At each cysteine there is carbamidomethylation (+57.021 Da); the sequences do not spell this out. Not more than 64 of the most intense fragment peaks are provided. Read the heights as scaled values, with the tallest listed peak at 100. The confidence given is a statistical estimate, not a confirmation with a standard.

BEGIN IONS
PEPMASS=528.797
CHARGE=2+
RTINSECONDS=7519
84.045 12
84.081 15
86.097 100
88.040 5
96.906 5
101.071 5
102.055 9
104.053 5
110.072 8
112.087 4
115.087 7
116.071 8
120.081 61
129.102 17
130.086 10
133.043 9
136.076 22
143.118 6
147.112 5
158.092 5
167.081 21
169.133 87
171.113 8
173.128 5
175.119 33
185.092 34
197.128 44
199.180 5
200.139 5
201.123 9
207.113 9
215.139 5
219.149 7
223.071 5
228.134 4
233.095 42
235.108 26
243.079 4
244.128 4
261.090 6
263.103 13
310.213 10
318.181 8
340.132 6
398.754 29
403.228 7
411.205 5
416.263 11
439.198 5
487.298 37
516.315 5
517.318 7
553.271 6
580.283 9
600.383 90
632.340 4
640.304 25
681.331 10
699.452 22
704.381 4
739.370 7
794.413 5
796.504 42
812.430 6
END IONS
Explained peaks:
m/z 175.119: y1 +R
m/z 416.263: y3 +QI
m/z 487.298: y4 +A
m/z 600.383: y5 +L
m/z 699.452: y6 +V
m/z 796.504: y7 +P
m/z 398.754: y7^2+
m/z 261.090: b2 +EM
m/z 158.092: y1-NH3
m/z 243.079: b2-H2O
m/z 340.132: b3-H2O
m/z 439.198: b4-H2O
m/z 102.055: a1
m/z 233.095: a2
m/z 169.133: internal-PV-CO
m/z 197.128: internal-PV
m/z 310.213: internal-PVL
m/z 84.045: Imm-E-H2O
m/z 86.097: Imm-L/I
m/z 101.071: Imm-Q
m/z 104.053: Imm-M
m/z 112.087: Imm-R-NH3
Putative peptide: EMPVLAQIR (0.99)
Modifications: none; Theoretical neutral mass: 1055.5798 Da; Share of listed intensity explained: 58%; Cleavages seen: 6 of 8; Observed mass: 1055.579 Da; Residues whose order the peaks leave open: E1-M2, Q7-I8

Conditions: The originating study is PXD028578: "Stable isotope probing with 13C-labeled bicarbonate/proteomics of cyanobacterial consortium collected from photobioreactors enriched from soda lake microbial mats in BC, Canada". Digestion: trypsin. Recorded with HCD fragmentation (instrument: Q Exactive).